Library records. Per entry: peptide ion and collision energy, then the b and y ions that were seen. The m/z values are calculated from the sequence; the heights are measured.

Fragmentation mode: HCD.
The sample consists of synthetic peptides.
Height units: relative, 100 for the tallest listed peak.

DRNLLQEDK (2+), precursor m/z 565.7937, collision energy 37
147.113 87 y1
250.135 2 b4++
262.140 96 y2
272.135 12 b2
306.677 4 b5++
370.706 1 b6++
386.178 28 b3
391.182 19 y3
435.227 2 b7++
499.262 74 b4
508.280 23 y8++
519.241 9 y4
612.346 100 b5
632.325 33 y5
740.405 65 b6
745.409 3 y6
859.452 3 y7
869.448 51 b7
984.474 49 b8

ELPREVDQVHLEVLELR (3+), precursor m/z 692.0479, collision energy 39
175.119 66 y1
243.134 31 b2
288.203 73 y2
417.246 8 y3
484.246 6 b8++
496.288 5 b4
504.795 22 y8++
530.330 17 y4
602.309 22 b10++
625.330 7 b5
629.398 39 y5
658.852 12 b11++
723.373 28 b12++
724.399 6 b6
758.441 97 y6
772.907 5 b13++
839.426 99 b7
871.525 100 y7
916.505 7 y15++
967.484 86 b8
1008.584 39 y8
1066.553 65 b9
1203.612 3 b10
1235.711 3 y10

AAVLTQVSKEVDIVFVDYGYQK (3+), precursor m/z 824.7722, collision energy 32
143.081 9 b2
147.113 24 y1
242.150 55 b3
275.171 15 y2
355.234 14 b4
438.235 12 y3
495.256 42 y4
514.293 17 b10++
563.827 10 b11++
584.340 11 b6
621.340 27 b12++
658.320 49 y5
683.409 15 b7
773.346 65 y6
872.415 52 y7
1019.483 100 y8
1027.578 38 b10
1099.573 12 b20++
1118.552 41 y9
1126.647 10 b11
1241.674 95 b12
1346.663 12 y11

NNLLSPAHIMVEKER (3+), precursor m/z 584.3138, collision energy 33
175.119 14 y1
229.093 82 b2
304.162 3 y2
330.687 1 y5++
342.177 39 b3
396.208 1 y6++
432.257 8 y3
452.750 2 y7++
455.261 2 b4
521.279 39 y8++
556.798 13 y9++
561.299 10 y4
605.324 90 y10++
648.840 100 y11++
660.367 14 y5
705.382 48 y12++
710.383 2 b7
761.924 27 y13++
791.408 45 y6
818.946 1 y14++
847.442 1 b8
904.492 29 y7
1041.551 10 y8
1112.588 5 y9
1209.641 6 y10
1296.673 2 y11

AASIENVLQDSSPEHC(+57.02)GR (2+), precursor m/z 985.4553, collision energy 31
143.081 6 b2
175.119 47 y1
230.114 30 b3
232.140 14 y2
392.171 26 y3
472.240 7 b5
529.230 34 y4
586.283 9 b6
685.352 28 b7
749.839 9 y13++
755.325 53 y6
798.436 6 b8
842.357 20 y7
929.389 68 y8
1044.416 58 y9
1172.475 66 y10
1285.559 100 y11
1384.627 18 y12
1498.670 28 y13
1627.713 16 y14
1795.792 15 b17

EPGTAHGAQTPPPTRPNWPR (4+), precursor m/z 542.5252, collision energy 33
175.119 12 y1
227.103 2 b2
272.172 2 y2
341.854 1 y8+++
374.205 23 y9+++
406.556 28 y10+++
413.228 8 y6++
463.751 1 y7++
512.278 53 y8++
560.804 100 y9++
571.297 2 y15+++
609.331 62 y10++
647.666 7 y18+++
659.854 10 y11++
723.884 2 y12++
787.913 3 y14++
825.448 3 y6
1023.548 3 y8
1120.601 2 y9